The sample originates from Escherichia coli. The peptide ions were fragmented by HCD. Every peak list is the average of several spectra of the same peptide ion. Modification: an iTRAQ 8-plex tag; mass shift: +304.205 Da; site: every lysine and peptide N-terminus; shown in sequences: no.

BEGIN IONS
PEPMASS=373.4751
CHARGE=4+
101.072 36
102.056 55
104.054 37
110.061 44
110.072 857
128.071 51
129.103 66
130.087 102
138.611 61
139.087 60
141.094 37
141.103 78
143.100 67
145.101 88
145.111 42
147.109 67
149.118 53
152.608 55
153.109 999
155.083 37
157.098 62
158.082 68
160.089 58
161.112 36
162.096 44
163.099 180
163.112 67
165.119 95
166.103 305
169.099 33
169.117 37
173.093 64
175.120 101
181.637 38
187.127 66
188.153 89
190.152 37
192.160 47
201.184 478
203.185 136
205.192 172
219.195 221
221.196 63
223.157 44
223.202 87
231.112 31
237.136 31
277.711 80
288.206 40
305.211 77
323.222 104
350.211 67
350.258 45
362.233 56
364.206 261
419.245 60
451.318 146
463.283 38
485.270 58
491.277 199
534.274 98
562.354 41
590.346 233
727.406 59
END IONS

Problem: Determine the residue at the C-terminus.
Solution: K (lysine).

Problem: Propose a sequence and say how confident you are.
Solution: GEVHIEAK (prob. 0.99)

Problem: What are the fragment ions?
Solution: 110.072 [imm H], 364.206 [b4^2], 590.346 [b3], 491.277 [b2], 451.318 [y1], 305.211 [cleaved tag], 727.406 [b4], 485.270 [b6^2], 362.233 [b1], 102.056 [imm E], 562.354 [a3], 463.283 [a2]

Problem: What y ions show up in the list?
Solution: y1.

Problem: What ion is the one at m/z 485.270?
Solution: The peak at m/z 485.270 is assigned to b6^2, which represents the first 6 residues (GEVHIE), charge 2+.

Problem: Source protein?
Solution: Dimethyl sulfoxide reductase DmsA (dmsA, P18775), residues 749 to 756.